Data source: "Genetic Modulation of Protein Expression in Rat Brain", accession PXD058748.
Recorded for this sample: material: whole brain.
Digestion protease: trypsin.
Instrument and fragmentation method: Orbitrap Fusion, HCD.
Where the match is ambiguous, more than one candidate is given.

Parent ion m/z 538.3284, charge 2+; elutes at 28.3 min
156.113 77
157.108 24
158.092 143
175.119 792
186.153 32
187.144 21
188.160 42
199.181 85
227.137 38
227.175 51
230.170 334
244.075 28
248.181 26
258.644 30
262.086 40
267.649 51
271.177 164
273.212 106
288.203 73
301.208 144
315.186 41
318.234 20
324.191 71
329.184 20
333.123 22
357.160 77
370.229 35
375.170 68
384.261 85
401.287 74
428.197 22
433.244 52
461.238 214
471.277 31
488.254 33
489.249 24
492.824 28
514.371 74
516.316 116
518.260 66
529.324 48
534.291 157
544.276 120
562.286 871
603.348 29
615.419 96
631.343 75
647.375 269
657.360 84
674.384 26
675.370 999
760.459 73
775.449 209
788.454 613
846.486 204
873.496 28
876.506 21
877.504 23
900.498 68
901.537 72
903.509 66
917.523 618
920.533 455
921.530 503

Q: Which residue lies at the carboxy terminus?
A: Arginine (R).

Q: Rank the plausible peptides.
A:
#1 (tmt)-AC(cam)TILLR (near certain)

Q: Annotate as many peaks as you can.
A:
157.108: y1-H2O
158.092: y1-NH3
175.119: y1
199.181: int(IL-CO)
227.175: int(IL)
230.170: tag ion
244.075: int(C(cam)T-H2O)
262.086: int(C(cam)T)
271.177: y2-NH3
273.212: a1
288.203: y2
301.208: b1
357.160: int(C(cam)TI-H2O)
375.170: int(C(cam)TI)
384.261: y3-NH3
401.287: y3
433.244: a2
461.238: b2
488.254: int(C(cam)TIL)
514.371: y4
529.324: parent-H2O²⁺
534.291: a3
544.276: b3-H2O
562.286: b3
615.419: y5
647.375: a4
657.360: b4-H2O
675.370: b4
760.459: a5
775.449: y6
788.454: b5
901.537: b6

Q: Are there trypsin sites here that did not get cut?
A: None were missed.

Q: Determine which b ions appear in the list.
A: b1, b2, b3, b4, b5 and b6.

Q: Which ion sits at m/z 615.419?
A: At m/z 615.419: y5, corresponding to the last 5 residues (TILLR), charge 1+.

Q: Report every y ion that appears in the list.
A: y1, y2, y3, y4, y5 and y6.